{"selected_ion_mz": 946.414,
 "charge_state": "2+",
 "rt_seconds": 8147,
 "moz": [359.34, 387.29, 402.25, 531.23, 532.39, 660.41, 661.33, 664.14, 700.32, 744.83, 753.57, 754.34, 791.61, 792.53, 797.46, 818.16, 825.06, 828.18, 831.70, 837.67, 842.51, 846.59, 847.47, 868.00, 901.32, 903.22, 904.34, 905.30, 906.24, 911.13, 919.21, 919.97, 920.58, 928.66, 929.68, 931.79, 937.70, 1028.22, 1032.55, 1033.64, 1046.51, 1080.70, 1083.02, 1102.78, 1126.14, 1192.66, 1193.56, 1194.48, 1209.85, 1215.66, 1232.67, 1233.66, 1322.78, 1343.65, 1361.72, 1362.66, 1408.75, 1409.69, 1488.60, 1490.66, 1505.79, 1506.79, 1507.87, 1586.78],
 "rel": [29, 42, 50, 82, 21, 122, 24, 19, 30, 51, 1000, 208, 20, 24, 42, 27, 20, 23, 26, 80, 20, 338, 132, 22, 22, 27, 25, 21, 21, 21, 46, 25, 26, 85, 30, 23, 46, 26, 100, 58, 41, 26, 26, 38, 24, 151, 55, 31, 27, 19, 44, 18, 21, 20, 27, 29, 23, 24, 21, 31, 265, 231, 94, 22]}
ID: SLGEPSEC[+57.0215]WWEEINR, high, 99%
Modified residues: carbamidomethylation on C8
Share of listed intensity explained: 67%
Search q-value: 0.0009
Precursor neutral mass: 1890.813 Da
Residues the ladder does not order: L2-G3, S6-E7, I13-R15
Identified fragments: y11^2 (753.57), y6 or y13^2 (846.59), y11 (1505.79), y11 iso1 (1506.79), y8 (1192.66), y5 (660.41), y7 (1032.55), y4 (531.23), y7 iso1 (1033.64), y8 iso1 (1193.56), y3 (402.25), b10 (1232.67), b4 (387.29), b9 (1046.51), b12 (1490.66), b7 (700.32), a4 (359.34), b11 iso1 (1362.66), y14^2 (903.22), b11 (1361.72), y12^2 (818.16), y10 iso1 (1409.69), y10 (1408.75), y4 iso1 (532.39), y11-NH3 (1488.60), b8-H2O (842.51), b11-H2O (1343.65), b10 iso1 (1233.66)

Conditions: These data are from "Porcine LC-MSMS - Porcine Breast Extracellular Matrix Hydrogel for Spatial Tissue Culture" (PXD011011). Biological source: Sus scrofa domesticus. Conditions of this sample: material: decellularized breast fatty tissue extracellular matrix. Protease used: trypsin. The peptides were measured on LTQ Orbitrap Elite. Expect fragment mass errors of up to 0.5 m/z.